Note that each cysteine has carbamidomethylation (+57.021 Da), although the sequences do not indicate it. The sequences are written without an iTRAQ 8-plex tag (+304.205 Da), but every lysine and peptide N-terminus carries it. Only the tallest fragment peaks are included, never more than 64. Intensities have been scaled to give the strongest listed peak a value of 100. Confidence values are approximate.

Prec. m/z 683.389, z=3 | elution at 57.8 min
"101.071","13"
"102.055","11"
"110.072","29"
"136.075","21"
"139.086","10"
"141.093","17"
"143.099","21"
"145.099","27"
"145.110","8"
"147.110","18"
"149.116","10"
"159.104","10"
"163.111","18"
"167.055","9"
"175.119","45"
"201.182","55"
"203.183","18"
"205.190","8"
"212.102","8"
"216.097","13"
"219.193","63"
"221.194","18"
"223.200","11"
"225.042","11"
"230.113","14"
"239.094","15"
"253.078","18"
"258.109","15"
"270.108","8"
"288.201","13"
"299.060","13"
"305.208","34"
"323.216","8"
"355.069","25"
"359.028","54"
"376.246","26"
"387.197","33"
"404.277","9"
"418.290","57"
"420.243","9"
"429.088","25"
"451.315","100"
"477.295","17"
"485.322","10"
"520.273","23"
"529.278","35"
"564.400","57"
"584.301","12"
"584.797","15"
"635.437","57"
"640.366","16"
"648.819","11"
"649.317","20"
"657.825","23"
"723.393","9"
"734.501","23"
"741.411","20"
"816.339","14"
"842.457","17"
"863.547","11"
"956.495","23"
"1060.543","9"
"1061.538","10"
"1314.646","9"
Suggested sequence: ATYTTNTQEVALK [99%]
Modifications: only the fixed ones
Molecular formula: C76[13C]14H150N22[15N]2O29
Organism: Penaeus vannamei
Observed mass: 2047.145 Da
Order not fixed by the main ion series: T7-Q8
Ion assignments: 451.315 (y1+), 564.400 (y2+), 635.437 (y3+), 376.246 (b1+), 956.495 (b6+), 734.501 (y4+), 136.075 (Y immonium), 741.411 (b4+), 842.457 (b5+), 477.295 (b2+), 640.366 (b3+), 101.071 (Q immonium), 863.547 (y5+), 102.055 (E immonium), 1314.646 (b9+), 723.393 (b4-H2O+)

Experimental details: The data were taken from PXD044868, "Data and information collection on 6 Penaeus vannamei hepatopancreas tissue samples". The analysed material came from Penaeus vannamei. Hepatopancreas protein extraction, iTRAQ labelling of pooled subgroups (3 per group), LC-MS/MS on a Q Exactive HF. Recorded for this sample: material: hepatopancreas; treatment: white spot syndrome virus infection; time: 12 h post infection. The digest was prepared with trypsin. Measured on Q Exactive HF.